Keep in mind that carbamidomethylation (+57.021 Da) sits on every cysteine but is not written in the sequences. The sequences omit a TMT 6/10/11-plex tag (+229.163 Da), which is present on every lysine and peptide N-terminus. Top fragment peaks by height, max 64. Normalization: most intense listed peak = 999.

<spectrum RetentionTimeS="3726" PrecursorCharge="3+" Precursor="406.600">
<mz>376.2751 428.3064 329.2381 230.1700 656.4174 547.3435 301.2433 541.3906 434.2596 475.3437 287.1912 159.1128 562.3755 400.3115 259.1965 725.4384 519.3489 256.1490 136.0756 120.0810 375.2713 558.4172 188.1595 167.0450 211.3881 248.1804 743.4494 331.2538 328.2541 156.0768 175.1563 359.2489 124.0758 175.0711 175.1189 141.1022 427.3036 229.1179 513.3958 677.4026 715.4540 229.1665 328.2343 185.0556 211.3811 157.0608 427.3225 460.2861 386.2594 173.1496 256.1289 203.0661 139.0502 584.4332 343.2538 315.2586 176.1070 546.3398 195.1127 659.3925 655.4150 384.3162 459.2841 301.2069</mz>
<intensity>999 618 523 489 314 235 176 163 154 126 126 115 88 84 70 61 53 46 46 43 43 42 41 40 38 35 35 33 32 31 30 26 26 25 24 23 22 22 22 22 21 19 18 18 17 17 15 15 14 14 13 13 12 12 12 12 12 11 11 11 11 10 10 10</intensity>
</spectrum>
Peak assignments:
ion	m/z
y1	376.2751
y2	475.3437
y3	562.3755
y4	677.4026
b1	329.2381
b2	428.3064
b3	541.3906
b4	656.4174
b5	743.4494
y1-17	359.2489
y4-18	659.3925
b5-18	725.4384
a1	301.2433
a2	400.3115
a3	513.3958
a5	715.4540
int DS-28	175.0711
int DS-18	185.0556
int DS	203.0661
int LD	229.1179
tag ion	230.1700
Suggested sequence: VVLDSVK
Assignment confidence: very strong
Modifications: only the fixed ones | Cleavages seen: 6 of 6 | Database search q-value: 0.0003 | Source protein: Tubulin-specific chaperone A (Tbca, P48428) | Position in protein: 99-105 | Precursor neutral mass: 1216.778 Da | Order taken from the database: none

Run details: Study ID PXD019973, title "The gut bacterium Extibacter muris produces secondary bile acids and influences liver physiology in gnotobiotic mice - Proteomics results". The sample derives from Mus musculus. Experimental condition: material: liver. The enzyme used for digestion was trypsin. The experiment used Q Exactive HF as its mass spectrometer.